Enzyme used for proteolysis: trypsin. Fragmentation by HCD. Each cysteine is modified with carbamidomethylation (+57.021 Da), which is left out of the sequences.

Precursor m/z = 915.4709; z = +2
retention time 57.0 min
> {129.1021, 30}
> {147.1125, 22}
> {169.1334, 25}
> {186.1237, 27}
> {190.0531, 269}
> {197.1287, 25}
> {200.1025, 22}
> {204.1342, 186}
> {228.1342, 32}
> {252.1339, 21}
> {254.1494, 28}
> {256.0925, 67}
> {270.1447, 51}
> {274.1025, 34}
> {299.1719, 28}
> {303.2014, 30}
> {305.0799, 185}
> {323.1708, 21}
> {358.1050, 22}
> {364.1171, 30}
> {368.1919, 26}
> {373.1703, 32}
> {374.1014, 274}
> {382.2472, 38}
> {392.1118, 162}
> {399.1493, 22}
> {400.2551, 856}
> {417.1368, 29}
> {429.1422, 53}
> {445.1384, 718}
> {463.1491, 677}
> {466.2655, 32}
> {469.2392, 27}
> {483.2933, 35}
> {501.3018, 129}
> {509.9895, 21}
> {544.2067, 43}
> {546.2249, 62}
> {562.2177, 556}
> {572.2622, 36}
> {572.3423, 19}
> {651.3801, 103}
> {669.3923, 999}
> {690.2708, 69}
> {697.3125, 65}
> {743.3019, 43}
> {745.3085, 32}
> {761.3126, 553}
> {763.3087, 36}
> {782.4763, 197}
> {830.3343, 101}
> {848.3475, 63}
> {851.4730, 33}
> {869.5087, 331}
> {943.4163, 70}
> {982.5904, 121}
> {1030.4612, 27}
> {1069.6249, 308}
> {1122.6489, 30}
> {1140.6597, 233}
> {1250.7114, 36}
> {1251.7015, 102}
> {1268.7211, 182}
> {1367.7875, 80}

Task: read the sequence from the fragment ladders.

The neutral mass calculated from the precursor m/z 915.4709 and charge 2+ is 1828.927 Da.

The y ladder begins at 19.018 (water plus a proton) and is read from the C-terminus:
y1 147.1125: +128.0947 = K
y2 204.1342: +57.0217 = G
y3 303.2014: +99.0672 = V
y4 400.2551: +97.0537 = P
y5 501.3018: +101.0467 = T
y6 572.3423: +71.0405 = A
y7 669.3923: +97.0500 = P
y8 782.4763: +113.0840 = L/I
y9 869.5087: +87.0324 = S
y10 982.5904: +113.0817 = L/I
y11 1069.6249: +87.0345 = S
y12 1140.6597: +71.0348 = A
y13 1268.7211: +128.0614 = Q
y14 1367.7875: +99.0664 = V
Spacing between the final y ion and MH+: 462.15 = a stretch that the mass alone does not identify

b series | from N-terminus | start H+ (1.007):
b1 190.0531: +189.0458 = M(+15.99) with the terminal +42.01
b2 305.0799: +115.0268 = D
b3 392.1118: +87.0319 = S
b4 463.1491: +71.0373 = A
b5 562.2177: +99.0686 = V
b6 690.2708: +128.0531 = Q
b7 761.3126: +71.0418 = A
b8 848.3475: +87.0349 = S

The matching sequence is [+42.0106]-M[+15.9949]DSAVQASLSLPATPVGK, which has a calculated mass of 1828.924 Da. Caveat: nothing in these steps tells L from I.

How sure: almost certain
Labelled peaks: 147.1125: y1, 204.1342: y2, 303.2014: y3, 400.2551: y4, 501.3018: y5, 572.3423: y6, 669.3923: y7, 782.4763: y8, 869.5087: y9, 982.5904: y10, 1069.6249: y11, 1140.6597: y12, 1268.7211: y13, 1367.7875: y14, 190.0531: b1, 305.0799: b2, 392.1118: b3, 463.1491: b4, 562.2177: b5, 690.2708: b6, 761.3126: b7, 848.3475: b8, 129.1021: y1-H2O, 186.1237: y2-H2O, 382.2472: y4-H2O, 483.2933: y5-H2O, 651.3801: y7-H2O, 1122.6489: y12-H2O, 1250.7114: y13-H2O, 1251.7015: y13-NH3, 374.1014: b3-H2O, 399.1493: b4-CH4SO, 445.1384: b4-H2O, 544.2067: b5-H2O, 697.3125: b7-CH4SO, 743.3019: b7-H2O, 830.3343: b8-H2O, 943.4163: b9-H2O, 364.1171: a3, 169.1334: internal PV-CO, 197.1287: internal PV, 200.1025: internal QA, 228.1342: internal VQ, 252.1339: internal PAT-H2O, 254.1494: internal PVG, 256.0925: internal DSA-H2O, 270.1447: internal PAT, 274.1025: internal DSA, 299.1719: internal AVQ, 373.1703: internal DSAV, 466.2655: internal PATPV